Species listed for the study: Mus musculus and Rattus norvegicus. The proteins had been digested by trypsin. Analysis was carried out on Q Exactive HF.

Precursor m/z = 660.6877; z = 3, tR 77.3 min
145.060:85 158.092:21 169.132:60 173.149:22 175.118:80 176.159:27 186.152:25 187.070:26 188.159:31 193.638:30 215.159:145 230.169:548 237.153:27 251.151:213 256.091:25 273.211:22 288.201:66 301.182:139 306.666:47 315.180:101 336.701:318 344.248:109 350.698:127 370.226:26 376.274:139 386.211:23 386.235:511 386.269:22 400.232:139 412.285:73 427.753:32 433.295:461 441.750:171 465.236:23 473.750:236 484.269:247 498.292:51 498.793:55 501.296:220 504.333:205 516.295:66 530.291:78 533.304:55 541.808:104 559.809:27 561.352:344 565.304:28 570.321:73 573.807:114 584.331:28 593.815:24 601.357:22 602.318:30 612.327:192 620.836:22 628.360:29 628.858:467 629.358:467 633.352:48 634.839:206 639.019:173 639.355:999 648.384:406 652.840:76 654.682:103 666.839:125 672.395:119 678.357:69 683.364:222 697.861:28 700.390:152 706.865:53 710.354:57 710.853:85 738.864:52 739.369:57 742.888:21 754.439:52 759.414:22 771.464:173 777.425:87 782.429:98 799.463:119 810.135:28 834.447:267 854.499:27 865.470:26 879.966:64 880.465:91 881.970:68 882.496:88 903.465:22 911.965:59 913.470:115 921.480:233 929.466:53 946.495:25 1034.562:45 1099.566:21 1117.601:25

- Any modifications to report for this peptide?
  Yes, as follows: a TMT 6/10/11-plex tag on the N-terminus, oxidation on M6 and a TMT 6/10/11-plex tag on K15.

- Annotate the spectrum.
  376.274 [y1], 433.295 [y2], 504.333 [y3], 561.352 [y4], 648.384 [y5], 777.425 [y6], 834.447 [y7], 921.480 [y8], 1034.562 [y9], 386.269 [b1], 193.638 [b1++], 501.296 [b2], 251.151 [b2++], 629.358 [b3], 315.180 [b3++], 700.390 [b4], 350.698 [b4++], 799.463 [b5], 400.232 [b5++], 946.495 [b6], 473.750 [b6++], 530.291 [b7++], 573.807 [b8++], 602.318 [b9++], 666.839 [b10++], 710.354 [b11++], 738.864 [b12++], 759.414 [y6-H2O], 903.465 [y8-H2O], 1117.601 [y10-CH4SO], 484.269 [b2-NH3], 612.327 [b3-NH3], 306.666 [b3-NH3++], 683.364 [b4-NH3], 782.429 [b5-NH3], 882.496 [b6-CH4SO], 929.466 [b6-NH3], 465.236 [b6-NH3++], 601.357 [a3], 672.395 [a4], 771.464 [a5], 639.355 [precursor-CH4SO+++], 654.682 [precursor-H2O+++], 145.060 [int SG], 187.070 [int GE], 230.169 [cleaved tag], 710.853 [b11++ iso1], 739.369 [b12++ iso1]

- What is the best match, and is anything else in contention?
  [TMT6plex]-RDQAVM[Oxidation]ISGESGAGK[TMT6plex] (confidence 0.99)

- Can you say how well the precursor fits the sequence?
  theoretical_mz=660.6910; error=-5.0 ppm.